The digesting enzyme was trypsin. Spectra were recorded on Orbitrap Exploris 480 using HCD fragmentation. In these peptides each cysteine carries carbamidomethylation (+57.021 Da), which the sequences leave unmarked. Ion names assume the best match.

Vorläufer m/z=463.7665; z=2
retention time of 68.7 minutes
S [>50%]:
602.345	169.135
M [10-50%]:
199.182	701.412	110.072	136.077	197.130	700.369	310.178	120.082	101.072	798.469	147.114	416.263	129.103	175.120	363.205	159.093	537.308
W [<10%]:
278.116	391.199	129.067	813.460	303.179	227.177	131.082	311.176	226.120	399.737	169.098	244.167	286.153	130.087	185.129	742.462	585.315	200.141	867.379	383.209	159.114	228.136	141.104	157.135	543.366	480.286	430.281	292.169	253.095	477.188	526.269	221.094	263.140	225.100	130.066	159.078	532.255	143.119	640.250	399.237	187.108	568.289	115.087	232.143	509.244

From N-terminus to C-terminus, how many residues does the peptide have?
Peptide length = 8 residues.

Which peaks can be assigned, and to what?
y(4) = 602.345, y(5) = 701.412, a(2) = 101.072, y(6) = 798.469, y(3) = 416.263, y(1) = 175.120, imm W = 159.093, b(2) = 129.067, y(2) = 303.179, b(3) = 226.120, y(6)^2+ = 399.737, y(2)-NH3 = 286.153, y(4)-NH3 = 585.315, int(PVW) = 383.209, y(3)-NH3 = 399.237

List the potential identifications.
GAPVWLQR (secure, 99%)
Probable second peptide in the scan: LLYGGIYK/2 at m/z 463.77, with y(1) = 147.114, b(2) = 227.177, y(2) = 310.178, y(4) = 480.286, y(5) = 537.308, y(6) = 700.369, y(7) = 813.460